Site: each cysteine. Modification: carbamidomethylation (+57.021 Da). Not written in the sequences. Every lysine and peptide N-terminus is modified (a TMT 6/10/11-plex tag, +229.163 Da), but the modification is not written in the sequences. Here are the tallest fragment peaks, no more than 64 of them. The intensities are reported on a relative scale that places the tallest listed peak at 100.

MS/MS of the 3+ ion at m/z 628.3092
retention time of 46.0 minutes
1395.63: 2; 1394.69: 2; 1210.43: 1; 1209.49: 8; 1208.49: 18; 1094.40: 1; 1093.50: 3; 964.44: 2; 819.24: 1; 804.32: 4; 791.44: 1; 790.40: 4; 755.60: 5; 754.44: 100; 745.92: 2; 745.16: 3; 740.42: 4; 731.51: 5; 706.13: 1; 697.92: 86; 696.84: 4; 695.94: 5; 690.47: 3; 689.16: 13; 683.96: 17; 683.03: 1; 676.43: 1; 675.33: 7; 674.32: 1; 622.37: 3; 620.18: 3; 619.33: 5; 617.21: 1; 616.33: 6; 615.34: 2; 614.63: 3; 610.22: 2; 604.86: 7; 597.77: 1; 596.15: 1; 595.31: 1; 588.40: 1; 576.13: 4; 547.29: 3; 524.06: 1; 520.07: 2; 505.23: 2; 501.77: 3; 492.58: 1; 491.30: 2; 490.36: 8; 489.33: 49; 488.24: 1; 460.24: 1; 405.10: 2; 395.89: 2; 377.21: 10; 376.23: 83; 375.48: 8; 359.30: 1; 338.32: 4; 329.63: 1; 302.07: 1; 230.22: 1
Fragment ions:
mz,ion
376.23,y1 +K
489.33,y2 +I
675.33,y3 +W
338.32,y3++
790.40,y4 +D
395.89,y4++
576.13,b3 +CGE
804.32,b5 +ID
1093.50,b7 +CE
547.29,b7++
1208.49,b8 +D
604.86,b8++
697.92,b9++ +W
754.44,b10++ +I
689.16,b4 or b9-H2O++
622.37,parent-H2O+++
377.21,y1 isotope
490.36,y2 isotope
676.43,y3 isotope
791.44,y4 isotope
1094.40,b7 isotope
1209.49,b8 isotope
Rank 1: CGEIDCEDWIK
Match probability: 99%
PTMs: only the fixed ones | Precursor mass error: +2.7 ppm | Matched intensity: 79% | Bond coverage: 6 of 10 | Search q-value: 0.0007 | Protein: Bifunctional glutamate/proline--tRNA ligase (EPRS1, P07814) | Position in protein: 1448-1458 | Precursor neutral mass: 1881.906 Da | Order taken from the database: C1-E3, I4-D5, C6-E7

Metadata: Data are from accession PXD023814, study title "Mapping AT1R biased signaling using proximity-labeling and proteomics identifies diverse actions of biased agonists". The sample derives from Homo sapiens. Sample conditions: material: cells (streptavidin-enriched proximity-labeled proteins); genotype: doxycycline-inducible AT1R-APEX overexpression; extract: biotin-streptavidin enrichment; method: TMT multiplexed labeling, Orbitrap. Peptides were produced with trypsin as the protease. Which fragmentation method? CID. MS2 resolution: low (0.5 m/z tolerance).